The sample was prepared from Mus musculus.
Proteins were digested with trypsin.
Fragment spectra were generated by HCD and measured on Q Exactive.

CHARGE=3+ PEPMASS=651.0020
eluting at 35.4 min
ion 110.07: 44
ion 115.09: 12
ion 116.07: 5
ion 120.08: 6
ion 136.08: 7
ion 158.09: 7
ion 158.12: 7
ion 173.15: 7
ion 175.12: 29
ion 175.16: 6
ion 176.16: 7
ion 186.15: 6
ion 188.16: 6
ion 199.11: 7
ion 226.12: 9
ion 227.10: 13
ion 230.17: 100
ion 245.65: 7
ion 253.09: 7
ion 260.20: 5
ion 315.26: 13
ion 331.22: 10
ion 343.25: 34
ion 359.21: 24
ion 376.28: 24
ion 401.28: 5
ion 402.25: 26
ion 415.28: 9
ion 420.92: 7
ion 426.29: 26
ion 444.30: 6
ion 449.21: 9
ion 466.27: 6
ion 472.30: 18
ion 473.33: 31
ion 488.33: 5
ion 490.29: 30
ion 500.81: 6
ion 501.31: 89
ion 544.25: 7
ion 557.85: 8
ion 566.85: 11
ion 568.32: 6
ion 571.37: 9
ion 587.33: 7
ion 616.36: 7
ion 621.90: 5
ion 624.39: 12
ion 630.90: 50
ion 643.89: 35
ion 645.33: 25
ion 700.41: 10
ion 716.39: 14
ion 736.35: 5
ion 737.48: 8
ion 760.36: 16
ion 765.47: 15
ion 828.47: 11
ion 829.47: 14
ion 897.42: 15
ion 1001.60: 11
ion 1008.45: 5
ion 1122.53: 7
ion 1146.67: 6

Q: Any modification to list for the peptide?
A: Yes. To report: a TMT 6/10/11-plex tag on the N-terminus and oxidation on M2.

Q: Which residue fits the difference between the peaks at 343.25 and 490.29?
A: The gap amounts to 147.04; the matching residue is methionine (M) with oxidation at residue mass 147.04.

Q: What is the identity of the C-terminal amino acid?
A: Arginine [R].

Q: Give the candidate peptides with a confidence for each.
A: [TMT6plex]-LM[Oxidation]PELPQHDQDNLR
Estimated confidence: confident

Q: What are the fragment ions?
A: 110.07 = imm H, 158.09 = y1-NH3, 175.12 = y1, 230.17 = tag ion, 315.26 = a1, 343.25 = b1, 402.25 = y3, 426.29 = b2-CH4SO, 449.21 = y7^2, 490.29 = b2, 645.33 = y5, 716.39 = b4, 760.36 = y6, 765.47 = b5-CH4SO, 829.47 = b5, 897.42 = y7, 1008.45 = y8-NH3, 1122.53 = y9

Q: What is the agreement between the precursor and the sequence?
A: Calculation gives m/z 651.0017, hence an error of +0.5 ppm.

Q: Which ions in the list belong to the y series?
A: y1, y3, y5, y6, y7 and y9.

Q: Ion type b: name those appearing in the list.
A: b1, b2, b4 and b5.